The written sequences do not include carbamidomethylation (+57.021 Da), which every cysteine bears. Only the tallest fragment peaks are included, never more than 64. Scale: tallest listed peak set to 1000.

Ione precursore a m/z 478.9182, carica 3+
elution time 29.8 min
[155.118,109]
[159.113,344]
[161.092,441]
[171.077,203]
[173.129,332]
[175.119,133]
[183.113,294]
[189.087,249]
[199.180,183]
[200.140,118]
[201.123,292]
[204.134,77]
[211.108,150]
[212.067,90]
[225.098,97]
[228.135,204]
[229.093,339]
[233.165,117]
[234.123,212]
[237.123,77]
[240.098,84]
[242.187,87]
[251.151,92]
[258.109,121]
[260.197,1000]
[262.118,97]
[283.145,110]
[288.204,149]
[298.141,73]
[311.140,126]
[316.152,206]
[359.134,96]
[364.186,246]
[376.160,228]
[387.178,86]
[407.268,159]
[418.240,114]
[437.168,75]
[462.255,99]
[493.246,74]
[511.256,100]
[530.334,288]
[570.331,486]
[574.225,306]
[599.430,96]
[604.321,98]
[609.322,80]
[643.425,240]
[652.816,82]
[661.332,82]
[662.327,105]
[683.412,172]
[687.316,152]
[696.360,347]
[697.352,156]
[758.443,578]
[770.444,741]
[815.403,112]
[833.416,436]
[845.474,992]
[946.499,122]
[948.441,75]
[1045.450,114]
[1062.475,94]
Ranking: {"LNNFIHSFSDIK": 0.99}
Mods: none | Bond coverage: 8 of 11 | Neutral mass: 1433.733 Da
What each peak is: 260.197: y2+ | 462.255: y4+ | 609.322: y5+ | 696.360: y6+ | 833.416: y7+ | 946.499: y8+ | 661.332: y11++ | 228.135: b2+ | 242.187: y2-H2O+ | 815.403: y7-H2O+ | 652.816: y11-NH3++ | 211.108: b2-NH3+ | 200.140: a2+ | 376.160: int NNF | 437.168: int SFSD
Likely also present: ISDIIELR, 2+, precursor 479.78. Ions: 175.119: y1+ | 201.123: b2+ | 288.204: y2+ | 316.152: b3+ | 530.334: y4+ | 758.443: y6+ | 845.474: y7+

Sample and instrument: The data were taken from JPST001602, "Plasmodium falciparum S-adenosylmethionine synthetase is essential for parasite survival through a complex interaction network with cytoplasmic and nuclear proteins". Experimental condition: organism: Plasmodium falciparum; strain: NF54; extract: streptavidin pull-down of biotinylated proteins; method: nanoLC-MS/MS Orbitrap Exploris 480 DDA positive mode. The sample was digested using trypsin. Method used for fragmentation: HCD.